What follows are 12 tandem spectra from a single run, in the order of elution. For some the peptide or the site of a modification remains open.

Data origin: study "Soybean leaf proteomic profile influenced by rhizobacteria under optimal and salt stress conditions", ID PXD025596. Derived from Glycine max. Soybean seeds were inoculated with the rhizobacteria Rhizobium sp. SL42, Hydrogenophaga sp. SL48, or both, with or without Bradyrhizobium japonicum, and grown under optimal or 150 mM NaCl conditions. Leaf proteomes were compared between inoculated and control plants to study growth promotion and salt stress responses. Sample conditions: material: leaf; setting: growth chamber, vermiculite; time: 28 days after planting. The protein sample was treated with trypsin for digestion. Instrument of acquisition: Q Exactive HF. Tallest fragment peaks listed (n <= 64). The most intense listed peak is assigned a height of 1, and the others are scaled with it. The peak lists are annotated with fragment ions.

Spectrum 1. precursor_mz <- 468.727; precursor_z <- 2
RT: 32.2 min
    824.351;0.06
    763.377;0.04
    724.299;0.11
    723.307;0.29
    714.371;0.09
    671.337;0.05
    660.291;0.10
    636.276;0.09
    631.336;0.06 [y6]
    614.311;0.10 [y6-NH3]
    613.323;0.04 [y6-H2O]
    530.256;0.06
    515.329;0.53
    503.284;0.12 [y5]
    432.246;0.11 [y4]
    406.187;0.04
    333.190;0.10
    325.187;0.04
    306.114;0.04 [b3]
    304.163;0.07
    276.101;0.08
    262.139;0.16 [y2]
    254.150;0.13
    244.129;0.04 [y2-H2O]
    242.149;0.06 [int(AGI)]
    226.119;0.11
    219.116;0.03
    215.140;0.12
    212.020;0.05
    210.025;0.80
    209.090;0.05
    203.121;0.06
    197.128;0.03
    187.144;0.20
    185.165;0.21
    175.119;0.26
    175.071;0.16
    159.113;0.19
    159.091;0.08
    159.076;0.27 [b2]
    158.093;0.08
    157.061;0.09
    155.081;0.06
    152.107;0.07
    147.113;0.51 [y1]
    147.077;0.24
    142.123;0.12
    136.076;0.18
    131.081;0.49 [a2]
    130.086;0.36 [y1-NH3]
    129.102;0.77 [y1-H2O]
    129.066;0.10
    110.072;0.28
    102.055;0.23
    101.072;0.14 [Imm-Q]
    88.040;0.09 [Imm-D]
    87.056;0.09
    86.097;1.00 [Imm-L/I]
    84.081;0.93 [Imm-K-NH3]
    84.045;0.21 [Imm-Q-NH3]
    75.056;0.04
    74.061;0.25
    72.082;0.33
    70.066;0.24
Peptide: SAM(ox)QAGIDK
Certainty: 99%
Elemental formula: C37H65N11O15S | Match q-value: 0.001

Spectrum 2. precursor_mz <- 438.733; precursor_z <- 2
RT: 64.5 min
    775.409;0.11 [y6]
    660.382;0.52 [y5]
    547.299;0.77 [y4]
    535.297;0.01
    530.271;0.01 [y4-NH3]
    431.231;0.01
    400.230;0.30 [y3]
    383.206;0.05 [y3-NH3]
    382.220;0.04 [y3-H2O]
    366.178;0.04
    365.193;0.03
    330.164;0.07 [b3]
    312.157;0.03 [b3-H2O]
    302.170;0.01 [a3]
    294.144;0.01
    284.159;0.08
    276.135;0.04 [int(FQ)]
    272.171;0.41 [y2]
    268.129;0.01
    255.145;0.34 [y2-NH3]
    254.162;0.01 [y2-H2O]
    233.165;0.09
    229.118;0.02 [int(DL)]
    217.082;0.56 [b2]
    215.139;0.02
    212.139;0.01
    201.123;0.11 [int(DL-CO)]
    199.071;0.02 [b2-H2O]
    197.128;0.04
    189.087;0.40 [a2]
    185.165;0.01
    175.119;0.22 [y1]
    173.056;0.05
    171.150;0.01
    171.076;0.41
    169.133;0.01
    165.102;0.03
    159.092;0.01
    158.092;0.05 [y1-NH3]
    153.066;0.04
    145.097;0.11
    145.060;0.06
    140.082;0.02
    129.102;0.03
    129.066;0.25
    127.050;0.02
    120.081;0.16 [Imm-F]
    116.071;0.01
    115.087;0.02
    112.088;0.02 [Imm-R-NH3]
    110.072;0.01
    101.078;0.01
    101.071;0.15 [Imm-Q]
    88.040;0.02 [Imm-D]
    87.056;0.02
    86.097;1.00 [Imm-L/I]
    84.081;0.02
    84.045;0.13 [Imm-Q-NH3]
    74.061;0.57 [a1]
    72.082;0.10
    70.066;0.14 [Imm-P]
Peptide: TDLFQPR
Certainty: 99%
Elemental formula: C39H61N11O12 | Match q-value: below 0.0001

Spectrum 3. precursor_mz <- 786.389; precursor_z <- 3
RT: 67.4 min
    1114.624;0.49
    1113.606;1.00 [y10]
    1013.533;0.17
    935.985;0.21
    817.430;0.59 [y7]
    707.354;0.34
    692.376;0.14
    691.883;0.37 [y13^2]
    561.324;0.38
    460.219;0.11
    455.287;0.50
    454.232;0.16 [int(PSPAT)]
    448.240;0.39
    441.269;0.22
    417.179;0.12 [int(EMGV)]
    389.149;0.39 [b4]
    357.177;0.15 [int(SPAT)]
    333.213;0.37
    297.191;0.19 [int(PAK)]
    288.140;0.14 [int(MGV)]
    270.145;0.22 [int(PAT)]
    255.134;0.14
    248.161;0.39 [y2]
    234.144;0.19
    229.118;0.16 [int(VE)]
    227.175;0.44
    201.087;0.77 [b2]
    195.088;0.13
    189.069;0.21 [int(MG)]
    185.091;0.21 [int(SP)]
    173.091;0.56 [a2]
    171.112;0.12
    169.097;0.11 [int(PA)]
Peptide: AEMGVESSPSPATPAKPTEEITK
Certainty: 90%
Elemental formula: C100H165N25O38S | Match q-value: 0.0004

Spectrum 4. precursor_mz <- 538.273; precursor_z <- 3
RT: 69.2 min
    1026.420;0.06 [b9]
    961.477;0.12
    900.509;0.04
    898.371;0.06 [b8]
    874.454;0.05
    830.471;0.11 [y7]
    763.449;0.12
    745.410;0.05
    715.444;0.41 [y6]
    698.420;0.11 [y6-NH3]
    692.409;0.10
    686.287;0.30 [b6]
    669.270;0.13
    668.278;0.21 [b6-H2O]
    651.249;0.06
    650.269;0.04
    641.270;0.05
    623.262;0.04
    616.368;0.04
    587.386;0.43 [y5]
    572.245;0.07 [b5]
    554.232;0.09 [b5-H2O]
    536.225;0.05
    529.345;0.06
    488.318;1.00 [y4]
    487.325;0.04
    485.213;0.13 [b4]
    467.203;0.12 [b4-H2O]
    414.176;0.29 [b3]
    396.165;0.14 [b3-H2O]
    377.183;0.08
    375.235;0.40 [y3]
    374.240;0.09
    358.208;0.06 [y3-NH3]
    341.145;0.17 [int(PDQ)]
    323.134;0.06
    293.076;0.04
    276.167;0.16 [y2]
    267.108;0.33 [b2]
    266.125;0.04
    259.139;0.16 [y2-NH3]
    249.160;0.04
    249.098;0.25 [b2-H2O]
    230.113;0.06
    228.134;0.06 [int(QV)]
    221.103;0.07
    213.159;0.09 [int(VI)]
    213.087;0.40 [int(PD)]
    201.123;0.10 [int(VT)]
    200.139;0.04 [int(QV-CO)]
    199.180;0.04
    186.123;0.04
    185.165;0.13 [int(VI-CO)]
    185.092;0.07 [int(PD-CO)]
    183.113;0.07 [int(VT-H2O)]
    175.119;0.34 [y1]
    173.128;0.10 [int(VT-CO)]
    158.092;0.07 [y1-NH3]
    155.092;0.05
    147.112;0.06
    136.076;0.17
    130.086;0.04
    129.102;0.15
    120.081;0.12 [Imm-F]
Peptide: EHFASNPDQVIVTR
Certainty: 99%
Elemental formula: C70H109N21O23 | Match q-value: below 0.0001

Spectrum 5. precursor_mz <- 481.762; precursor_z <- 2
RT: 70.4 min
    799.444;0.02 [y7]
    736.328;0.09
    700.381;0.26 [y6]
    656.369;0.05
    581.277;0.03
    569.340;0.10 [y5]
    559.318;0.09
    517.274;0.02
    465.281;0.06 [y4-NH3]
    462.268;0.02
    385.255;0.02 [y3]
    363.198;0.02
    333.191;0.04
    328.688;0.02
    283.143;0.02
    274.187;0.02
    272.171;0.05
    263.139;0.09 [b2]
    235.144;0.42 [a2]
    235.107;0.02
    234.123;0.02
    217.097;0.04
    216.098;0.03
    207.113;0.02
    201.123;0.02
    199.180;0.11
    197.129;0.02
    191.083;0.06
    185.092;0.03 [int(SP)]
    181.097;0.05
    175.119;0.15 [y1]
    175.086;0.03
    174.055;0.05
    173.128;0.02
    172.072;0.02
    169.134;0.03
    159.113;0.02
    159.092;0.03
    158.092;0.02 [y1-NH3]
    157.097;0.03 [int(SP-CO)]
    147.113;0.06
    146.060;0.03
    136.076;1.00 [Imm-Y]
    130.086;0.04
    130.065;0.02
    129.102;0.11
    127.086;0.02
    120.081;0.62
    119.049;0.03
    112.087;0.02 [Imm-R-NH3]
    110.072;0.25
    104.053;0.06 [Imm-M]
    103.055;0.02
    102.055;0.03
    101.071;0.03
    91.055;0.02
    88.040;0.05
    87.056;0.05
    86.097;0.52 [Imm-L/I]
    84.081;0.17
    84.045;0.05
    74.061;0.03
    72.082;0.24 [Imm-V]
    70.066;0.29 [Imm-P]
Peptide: YVMSPPIR
Certainty: 95%
Elemental formula: C44H71N11O11S | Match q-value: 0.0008

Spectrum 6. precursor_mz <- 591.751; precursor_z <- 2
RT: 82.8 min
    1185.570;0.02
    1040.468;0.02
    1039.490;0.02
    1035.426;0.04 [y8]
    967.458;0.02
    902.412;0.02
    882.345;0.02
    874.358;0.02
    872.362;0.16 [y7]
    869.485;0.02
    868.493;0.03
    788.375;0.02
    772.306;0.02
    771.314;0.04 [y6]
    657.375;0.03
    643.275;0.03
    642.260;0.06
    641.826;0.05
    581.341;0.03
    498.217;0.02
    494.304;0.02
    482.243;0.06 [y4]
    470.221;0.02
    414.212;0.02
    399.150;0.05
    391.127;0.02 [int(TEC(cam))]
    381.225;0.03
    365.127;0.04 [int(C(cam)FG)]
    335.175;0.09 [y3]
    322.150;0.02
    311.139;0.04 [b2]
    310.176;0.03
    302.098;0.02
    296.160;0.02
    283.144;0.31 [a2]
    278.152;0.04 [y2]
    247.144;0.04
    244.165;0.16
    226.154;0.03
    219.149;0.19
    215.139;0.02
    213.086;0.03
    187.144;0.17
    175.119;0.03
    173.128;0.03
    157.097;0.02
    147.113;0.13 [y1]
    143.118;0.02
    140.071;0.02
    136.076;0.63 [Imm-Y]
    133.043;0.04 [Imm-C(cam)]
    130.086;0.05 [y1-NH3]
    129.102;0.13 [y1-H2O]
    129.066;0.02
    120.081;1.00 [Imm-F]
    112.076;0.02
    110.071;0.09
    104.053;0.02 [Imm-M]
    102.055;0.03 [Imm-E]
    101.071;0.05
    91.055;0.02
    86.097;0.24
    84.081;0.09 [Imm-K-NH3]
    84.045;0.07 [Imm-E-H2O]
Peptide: FYTEC(cam)FGMK
Certainty: 99%
Elemental formula: C54H75N11O15S2 | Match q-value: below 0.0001

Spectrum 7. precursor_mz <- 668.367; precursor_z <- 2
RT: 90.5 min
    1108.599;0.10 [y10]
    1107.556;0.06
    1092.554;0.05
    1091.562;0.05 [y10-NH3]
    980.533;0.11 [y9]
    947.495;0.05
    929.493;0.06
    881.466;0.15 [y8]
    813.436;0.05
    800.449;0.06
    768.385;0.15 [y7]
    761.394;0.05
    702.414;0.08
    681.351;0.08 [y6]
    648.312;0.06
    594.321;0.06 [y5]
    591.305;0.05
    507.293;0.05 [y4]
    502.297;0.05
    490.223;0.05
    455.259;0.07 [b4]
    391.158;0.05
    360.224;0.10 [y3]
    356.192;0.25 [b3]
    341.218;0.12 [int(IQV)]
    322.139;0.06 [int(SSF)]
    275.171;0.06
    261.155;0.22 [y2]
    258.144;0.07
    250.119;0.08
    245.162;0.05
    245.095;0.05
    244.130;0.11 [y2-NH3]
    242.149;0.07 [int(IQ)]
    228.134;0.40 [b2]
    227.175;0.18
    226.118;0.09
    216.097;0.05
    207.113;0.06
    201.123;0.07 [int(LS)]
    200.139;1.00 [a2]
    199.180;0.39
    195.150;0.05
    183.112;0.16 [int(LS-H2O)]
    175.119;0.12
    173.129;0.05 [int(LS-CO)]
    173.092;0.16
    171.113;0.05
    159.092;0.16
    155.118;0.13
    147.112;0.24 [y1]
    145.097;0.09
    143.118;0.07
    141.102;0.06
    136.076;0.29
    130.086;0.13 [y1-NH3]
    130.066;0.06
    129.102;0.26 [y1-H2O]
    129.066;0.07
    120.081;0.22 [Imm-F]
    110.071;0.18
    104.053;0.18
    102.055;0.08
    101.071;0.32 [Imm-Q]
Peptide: NIQVLSSSFVNK
Certainty: 99%
Elemental formula: C59H98N16O19 | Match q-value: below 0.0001

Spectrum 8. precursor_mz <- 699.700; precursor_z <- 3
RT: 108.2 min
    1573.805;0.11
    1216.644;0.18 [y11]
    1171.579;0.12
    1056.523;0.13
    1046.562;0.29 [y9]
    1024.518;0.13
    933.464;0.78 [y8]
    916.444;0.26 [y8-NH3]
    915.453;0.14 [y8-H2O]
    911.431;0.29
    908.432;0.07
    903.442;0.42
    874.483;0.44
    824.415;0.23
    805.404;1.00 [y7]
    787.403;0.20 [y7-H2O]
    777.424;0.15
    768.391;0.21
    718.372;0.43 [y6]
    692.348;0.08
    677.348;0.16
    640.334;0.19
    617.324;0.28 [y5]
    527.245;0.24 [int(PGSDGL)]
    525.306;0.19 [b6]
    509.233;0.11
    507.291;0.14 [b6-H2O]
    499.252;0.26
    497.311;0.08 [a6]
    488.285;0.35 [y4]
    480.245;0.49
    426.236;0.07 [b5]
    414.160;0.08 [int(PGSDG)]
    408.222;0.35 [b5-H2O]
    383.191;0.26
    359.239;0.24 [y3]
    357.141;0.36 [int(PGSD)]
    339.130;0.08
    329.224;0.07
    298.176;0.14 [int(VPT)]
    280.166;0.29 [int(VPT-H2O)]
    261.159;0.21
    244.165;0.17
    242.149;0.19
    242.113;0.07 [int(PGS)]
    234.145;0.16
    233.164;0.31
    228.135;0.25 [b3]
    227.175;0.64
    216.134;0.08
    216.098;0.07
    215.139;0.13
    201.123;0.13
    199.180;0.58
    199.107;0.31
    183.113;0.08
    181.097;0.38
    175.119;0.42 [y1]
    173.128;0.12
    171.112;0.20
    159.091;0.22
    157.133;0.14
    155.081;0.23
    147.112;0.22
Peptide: AGVPTVPGSDGLLQSTEEAIR
Certainty: 99%
Elemental formula: C89H149N25O33 | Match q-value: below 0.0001

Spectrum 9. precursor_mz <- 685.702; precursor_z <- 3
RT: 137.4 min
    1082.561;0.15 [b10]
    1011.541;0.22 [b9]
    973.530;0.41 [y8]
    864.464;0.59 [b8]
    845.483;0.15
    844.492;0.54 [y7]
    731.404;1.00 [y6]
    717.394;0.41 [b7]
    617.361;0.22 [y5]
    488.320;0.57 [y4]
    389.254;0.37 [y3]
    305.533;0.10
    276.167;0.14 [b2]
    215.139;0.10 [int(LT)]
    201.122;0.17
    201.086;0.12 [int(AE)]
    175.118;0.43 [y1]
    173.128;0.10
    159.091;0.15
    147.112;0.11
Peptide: KFVADGVFFAELNEVLTR
Certainty: 99%
Elemental formula: C96H147N23O27 | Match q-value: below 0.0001

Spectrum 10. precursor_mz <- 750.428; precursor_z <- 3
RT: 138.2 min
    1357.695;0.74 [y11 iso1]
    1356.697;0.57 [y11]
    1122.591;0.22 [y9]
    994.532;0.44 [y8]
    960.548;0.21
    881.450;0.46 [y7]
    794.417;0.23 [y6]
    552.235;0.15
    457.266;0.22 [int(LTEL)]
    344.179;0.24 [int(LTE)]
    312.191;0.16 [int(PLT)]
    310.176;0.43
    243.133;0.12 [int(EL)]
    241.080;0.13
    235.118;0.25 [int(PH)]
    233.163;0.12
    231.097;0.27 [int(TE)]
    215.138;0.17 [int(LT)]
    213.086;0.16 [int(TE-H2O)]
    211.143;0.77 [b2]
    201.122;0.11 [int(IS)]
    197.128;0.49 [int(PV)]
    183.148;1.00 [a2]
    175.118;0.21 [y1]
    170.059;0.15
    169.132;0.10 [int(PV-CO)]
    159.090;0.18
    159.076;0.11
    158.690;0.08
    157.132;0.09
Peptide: IPLTELLLPHQISPVEFFR
Certainty: 90%
Elemental formula: C108H169N25O27 | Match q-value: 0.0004

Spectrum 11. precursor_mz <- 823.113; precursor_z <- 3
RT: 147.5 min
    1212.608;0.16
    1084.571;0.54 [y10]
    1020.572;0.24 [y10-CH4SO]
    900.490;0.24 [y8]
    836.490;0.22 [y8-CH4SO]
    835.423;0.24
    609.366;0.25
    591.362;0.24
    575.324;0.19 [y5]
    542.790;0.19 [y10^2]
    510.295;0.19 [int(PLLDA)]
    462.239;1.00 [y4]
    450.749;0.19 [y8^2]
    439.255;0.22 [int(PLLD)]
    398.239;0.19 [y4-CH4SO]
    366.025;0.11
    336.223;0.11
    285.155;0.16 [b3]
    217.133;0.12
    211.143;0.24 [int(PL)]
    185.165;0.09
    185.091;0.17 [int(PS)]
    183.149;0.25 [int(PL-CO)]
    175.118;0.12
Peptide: GVQPLLDAVVDYLPSPLDLPAM(ox)K
Certainty: 60%

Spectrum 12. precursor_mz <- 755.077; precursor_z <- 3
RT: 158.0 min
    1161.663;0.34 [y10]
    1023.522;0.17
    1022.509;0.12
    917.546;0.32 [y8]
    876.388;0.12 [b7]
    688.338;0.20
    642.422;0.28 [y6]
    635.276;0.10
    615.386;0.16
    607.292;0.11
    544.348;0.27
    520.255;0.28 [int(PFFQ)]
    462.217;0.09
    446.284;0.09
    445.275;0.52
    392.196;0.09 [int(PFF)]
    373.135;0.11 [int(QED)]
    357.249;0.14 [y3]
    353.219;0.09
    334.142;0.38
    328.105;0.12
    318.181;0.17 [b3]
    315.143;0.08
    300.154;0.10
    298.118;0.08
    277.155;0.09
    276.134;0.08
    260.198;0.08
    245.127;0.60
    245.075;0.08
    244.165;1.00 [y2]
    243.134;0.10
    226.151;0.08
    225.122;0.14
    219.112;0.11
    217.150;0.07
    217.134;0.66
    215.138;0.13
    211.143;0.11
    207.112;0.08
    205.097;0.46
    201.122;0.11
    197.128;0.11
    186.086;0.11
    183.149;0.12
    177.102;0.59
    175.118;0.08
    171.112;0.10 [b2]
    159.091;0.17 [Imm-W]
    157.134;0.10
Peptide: GIFWQEDIIPFFQSVVLPK
Certainty: 90%
Elemental formula: C112H163N23O27 | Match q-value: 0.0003
Likely interfering peptide: GFEVLYMVDAIDEYAVGQLK [z=3] - 205.10 is b2 | 260.20 is y2 | 334.14 is b3 | 445.28 is y4 | 544.35 is y5 | 1022.51 is y9